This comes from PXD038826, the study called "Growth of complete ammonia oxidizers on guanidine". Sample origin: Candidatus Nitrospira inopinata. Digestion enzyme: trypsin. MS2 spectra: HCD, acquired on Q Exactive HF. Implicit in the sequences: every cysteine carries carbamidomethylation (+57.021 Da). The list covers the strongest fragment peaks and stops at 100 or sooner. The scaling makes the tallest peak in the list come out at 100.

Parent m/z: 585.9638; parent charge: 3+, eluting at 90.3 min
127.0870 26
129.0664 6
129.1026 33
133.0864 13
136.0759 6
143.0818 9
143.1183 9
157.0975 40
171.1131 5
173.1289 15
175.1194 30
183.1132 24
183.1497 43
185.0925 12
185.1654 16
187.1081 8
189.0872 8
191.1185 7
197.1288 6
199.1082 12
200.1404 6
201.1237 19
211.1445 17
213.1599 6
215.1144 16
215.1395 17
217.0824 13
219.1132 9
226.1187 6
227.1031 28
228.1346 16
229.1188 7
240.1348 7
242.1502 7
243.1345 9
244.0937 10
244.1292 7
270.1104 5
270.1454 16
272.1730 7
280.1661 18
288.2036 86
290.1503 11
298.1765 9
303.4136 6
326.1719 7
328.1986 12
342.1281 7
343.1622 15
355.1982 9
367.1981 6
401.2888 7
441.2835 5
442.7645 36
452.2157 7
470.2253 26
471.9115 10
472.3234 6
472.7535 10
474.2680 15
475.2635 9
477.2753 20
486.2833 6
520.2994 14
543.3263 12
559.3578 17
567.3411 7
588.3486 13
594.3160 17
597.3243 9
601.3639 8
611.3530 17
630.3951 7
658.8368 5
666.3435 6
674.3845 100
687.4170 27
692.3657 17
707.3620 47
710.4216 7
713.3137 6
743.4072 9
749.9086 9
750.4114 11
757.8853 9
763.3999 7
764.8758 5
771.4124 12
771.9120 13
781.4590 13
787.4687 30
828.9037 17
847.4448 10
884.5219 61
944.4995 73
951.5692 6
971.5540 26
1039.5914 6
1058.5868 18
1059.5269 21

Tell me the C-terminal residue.
Arginine, i.e. R.

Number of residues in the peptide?
The peptide has 17 residues.

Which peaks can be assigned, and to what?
[(129.1026, "a2"), (157.0975, "b2"), (175.1194, "y1"), (200.1404, "a3"), (228.1346, "b3"), (244.0937, "int. GAD"), (288.2036, "y2"), (342.1281, "int. DPE"), (343.1622, "b4"), (355.1982, "int. PEK"), (401.2888, "y3"), (470.2253, "int. DPEK"), (472.3234, "y4"), (472.7535, "y9++"), (559.3578, "y5"), (594.3160, "y11++"), (630.3951, "y6"), (658.8368, "y12++"), (687.4170, "y7"), (707.3620, "y13++"), (764.8758, "y14++"), (828.9037, "y16++"), (847.4448, "y8"), (944.4995, "y9"), (1059.5269, "y10")]

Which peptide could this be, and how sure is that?
VGADPEKDPCGASAILR (99%)

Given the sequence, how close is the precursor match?
A theoretical m/z of 585.9613 puts the error at +4.2 ppm.

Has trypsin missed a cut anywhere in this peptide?
1, on the C-terminal side of K7.